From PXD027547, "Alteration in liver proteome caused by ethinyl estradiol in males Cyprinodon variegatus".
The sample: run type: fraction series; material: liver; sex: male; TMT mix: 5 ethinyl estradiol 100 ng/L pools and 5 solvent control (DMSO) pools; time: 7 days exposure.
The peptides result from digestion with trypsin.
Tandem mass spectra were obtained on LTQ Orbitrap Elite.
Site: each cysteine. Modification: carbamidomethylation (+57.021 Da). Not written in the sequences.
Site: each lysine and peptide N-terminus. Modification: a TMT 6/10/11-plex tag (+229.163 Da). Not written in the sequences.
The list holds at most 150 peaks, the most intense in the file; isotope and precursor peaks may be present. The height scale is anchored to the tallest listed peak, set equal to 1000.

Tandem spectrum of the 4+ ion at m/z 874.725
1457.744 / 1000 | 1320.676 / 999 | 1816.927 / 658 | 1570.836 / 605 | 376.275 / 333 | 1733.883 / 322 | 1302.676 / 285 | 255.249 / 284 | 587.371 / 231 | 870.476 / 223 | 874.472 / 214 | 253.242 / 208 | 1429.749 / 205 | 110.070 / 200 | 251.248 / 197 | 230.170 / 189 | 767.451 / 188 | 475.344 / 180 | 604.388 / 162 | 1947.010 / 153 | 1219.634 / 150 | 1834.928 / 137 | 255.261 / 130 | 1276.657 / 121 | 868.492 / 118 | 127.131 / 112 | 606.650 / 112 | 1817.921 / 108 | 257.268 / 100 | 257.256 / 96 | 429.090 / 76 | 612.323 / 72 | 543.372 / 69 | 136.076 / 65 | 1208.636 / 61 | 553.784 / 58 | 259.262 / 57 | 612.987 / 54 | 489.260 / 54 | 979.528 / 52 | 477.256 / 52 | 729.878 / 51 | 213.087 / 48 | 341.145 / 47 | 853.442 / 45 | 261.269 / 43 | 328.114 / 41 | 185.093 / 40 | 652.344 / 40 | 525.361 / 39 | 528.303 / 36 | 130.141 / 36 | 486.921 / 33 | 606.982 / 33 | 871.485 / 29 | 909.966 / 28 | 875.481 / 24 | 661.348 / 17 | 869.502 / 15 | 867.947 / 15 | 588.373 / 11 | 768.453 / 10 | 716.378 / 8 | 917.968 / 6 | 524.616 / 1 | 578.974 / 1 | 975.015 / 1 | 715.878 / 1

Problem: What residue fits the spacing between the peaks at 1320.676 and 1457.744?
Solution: Measured gap 137.068 versus residue mass 137.059: a match to histidine (H).

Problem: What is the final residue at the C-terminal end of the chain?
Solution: K (lysine).

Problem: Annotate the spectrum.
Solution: 376.275 [y1], 475.344 [y2], 604.388 [y3], 767.451 [y4], 868.492 [y5], 1208.636 [y8], 489.260 [b4 2+], 553.784 [b5 2+], 1219.634 [b6], 1320.676 [b7], 1457.744 [b8], 1570.836 [b9], 1733.883 [b10], 1834.928 [b11], 917.968 [b11 2+], 612.323 [b11 3+], 587.371 [y3-NH3], 979.528 [y6-NH3], 1302.676 [b7-H2O], 652.344 [b7-NH3 2+], 1816.927 [b11-H2O], 1429.749 [a8], 870.476 [precursor-NH3 4+], 185.093 [PD-CO internal], 213.087 [PD internal], 341.145 [PDQ internal], 110.070 [imm H], 136.076 [imm Y], 230.170 [tag ion], 127.131 [reporter], 130.141 [reporter], 588.373 [y3-NH3 isotope], 768.453 [y4 isotope], 869.502 [y5 isotope], 1817.921 [b11-H2O isotope]

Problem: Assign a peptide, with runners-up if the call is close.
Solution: CKDDELTHLYTLILNPDQTYEVK (prob. 99%)

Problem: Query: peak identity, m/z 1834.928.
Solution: m/z 1834.928 represents b11, namely the first 11 residues (CKDDELTHLYT), charge 1+.